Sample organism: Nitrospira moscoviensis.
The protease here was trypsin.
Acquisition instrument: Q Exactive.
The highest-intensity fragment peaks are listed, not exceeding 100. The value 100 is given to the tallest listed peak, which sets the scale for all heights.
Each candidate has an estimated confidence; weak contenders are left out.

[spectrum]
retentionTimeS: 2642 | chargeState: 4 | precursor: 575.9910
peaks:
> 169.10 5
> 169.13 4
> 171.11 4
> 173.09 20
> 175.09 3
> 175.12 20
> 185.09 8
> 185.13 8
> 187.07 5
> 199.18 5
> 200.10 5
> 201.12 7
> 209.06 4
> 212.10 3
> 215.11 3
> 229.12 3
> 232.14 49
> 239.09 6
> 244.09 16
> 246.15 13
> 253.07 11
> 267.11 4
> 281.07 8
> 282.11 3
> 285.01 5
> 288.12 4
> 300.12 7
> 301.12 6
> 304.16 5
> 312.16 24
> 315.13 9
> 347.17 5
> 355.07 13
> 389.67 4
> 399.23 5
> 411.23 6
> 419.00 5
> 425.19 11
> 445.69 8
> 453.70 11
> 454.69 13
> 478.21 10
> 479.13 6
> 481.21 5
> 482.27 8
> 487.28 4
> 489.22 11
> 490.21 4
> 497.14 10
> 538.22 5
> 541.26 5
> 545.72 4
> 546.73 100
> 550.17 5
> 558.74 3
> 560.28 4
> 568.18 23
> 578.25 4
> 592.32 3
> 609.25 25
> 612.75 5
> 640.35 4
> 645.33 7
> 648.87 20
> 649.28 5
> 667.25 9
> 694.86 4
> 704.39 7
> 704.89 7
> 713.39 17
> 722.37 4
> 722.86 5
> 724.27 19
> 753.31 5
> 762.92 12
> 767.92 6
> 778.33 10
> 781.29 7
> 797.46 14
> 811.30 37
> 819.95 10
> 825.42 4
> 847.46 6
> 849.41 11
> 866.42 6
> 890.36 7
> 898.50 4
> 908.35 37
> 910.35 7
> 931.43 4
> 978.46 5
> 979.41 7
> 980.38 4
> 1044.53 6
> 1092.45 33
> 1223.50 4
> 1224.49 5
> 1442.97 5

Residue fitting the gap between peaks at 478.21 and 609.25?
A gap of 131.04 fits methionine (M), residue mass 131.04.

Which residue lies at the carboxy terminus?
R, that is, arginine.

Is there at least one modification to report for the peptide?
Negative.

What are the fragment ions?
y1 (175.12), y2 (232.14), y3 (347.17), y4 (478.21), y5 (609.25), y6 (724.27), y7 (811.30), y8 (908.35), y8^2 (454.69), y9 (979.41), y9^2 (490.21), b5 (578.25), b6 (649.28), b7 (778.33), b7^2 (389.67), b8^2 (425.19), b9^2 (453.70), b10^2 (489.22), b11 (1092.45), b11^2 (546.73), b12 (1223.50), y2-17 (215.11), y8-18 (890.36), y15-18^2 (753.31), a2 (175.09), internal AP (169.10), internal VA (171.11), internal PS (185.09), internal AD (187.07), internal AGA (200.10), internal GAD (244.09), internal PSD-18 (282.11), internal PSD (300.12), internal AGAD (315.13)

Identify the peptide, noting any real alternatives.
MAHTHAEAGADMVAPSDMMDGR - almost certain

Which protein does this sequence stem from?
Delta-aminolevulinic acid dehydratase (hemB, A0A0K2GB49), residues 150 to 171.

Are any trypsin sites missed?
It has none.

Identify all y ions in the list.
y1, y2, y3, y4, y5, y6, y7, y8 and y9.

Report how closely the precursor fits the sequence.
The theoretical value, m/z 575.9933, yields a relative error of -4.1 ppm.